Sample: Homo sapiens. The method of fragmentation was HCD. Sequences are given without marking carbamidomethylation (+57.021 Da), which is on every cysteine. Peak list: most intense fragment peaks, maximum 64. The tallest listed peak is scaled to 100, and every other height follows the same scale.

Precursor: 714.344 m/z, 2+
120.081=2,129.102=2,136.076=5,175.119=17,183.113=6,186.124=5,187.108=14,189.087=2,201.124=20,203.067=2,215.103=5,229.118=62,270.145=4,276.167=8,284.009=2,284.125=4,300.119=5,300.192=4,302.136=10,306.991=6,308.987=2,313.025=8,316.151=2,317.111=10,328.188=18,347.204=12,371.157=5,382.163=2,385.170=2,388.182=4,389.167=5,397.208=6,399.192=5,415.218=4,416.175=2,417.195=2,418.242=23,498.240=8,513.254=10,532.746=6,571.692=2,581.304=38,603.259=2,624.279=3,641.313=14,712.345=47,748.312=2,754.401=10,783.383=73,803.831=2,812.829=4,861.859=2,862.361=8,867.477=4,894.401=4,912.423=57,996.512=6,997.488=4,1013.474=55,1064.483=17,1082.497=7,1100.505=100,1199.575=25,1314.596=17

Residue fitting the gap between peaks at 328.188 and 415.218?
The gap equals 87.030 and corresponds to serine (S), which has a residue mass of 87.032.

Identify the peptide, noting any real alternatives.
1. IDVSTEAMYAATR (firm)

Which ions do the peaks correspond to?
  175.119 y1+
  276.167 y2+
  347.204 y3+
  418.242 y4+
  581.304 y5+
  712.345 y6+
  783.383 y7+
  912.423 y8+
  1013.474 y9+
  1100.505 y10+
  1199.575 y11+
  1314.596 y12+
  229.118 b2+
  328.188 b3+
  415.218 b4+
  498.240 y9-H2O++
  1082.497 y10-H2O+
  397.208 b4-H2O+
  201.124 a2+
  300.192 a3+
  187.108 int VS
  189.087 int ST
  215.103 int DV
  284.125 int DVS-H2O
  302.136 int DVS
  389.167 int STEA
  417.195 int VSTE
  136.076 Y immonium